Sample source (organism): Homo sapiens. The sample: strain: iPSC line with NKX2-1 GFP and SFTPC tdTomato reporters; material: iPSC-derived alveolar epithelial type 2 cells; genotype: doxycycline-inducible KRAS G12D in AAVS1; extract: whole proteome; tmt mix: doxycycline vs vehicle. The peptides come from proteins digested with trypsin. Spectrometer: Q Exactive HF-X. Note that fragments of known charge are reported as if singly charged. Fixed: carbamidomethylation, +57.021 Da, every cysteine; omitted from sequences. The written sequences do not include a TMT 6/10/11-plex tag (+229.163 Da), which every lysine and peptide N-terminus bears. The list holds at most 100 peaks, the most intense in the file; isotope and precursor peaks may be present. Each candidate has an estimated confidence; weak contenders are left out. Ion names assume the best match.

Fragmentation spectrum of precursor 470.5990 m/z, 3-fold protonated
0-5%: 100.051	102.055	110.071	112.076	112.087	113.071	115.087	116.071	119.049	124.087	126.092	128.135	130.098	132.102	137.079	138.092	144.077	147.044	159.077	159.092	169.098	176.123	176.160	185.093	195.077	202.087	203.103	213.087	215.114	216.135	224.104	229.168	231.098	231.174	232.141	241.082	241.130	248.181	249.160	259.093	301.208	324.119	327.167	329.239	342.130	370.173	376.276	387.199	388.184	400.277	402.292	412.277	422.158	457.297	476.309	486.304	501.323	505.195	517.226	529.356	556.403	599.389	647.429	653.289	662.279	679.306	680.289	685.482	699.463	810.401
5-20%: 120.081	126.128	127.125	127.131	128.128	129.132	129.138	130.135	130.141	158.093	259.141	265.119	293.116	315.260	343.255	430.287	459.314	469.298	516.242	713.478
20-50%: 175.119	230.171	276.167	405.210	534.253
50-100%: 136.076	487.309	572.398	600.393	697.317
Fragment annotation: y1 at 175.119, y2 at 276.167, y3 at 405.210, y4 at 534.253, y5 at 697.317, y6 at 810.401, b1 at 343.255, b2 at 430.287, b3 at 487.309, b4 at 600.393, b5 at 713.478, y1-NH3 at 158.093, y2-NH3 at 259.141, y3-H2O at 387.199, y3-NH3 at 388.184, y4-H2O at 516.242, y4-NH3 at 517.226, y5-H2O at 679.306, y5-NH3 at 680.289, b2-H2O at 412.277, a1 at 315.260, a2 at 402.292, a3 at 459.314, a4 at 572.398, a5 at 685.482, int. ET-CO at 203.103, int. ET-H2O at 213.087, int. ET at 231.098, int. EE-H2O at 241.082, int. EE at 259.093, int. YE-CO at 265.119, int. YE at 293.116, int. YEE at 422.158, immonium E at 102.055, immonium R-NH3 at 112.087, immonium Y at 136.076, cleaved tag at 230.171, tag reporter at 126.128, tag reporter at 127.125, tag reporter at 127.131, tag reporter at 128.128, tag reporter at 128.135, tag reporter at 129.132, tag reporter at 129.138, tag reporter at 130.135, tag reporter at 130.141, immonium Y iso1 at 137.079, y1 iso1 at 176.123, cleaved tag iso1 at 231.174
Likeliest peptide: ISGLIYEETR
Estimated probability: 99%
Monoisotopic mass: 1408.7765 Da
Error: -0.9 ppm
Bonds covered: 9 of 9
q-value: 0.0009
Protein: Histone H4 (H4C1, P62805)
Species: Homo sapiens
Residues the ladder does not order: none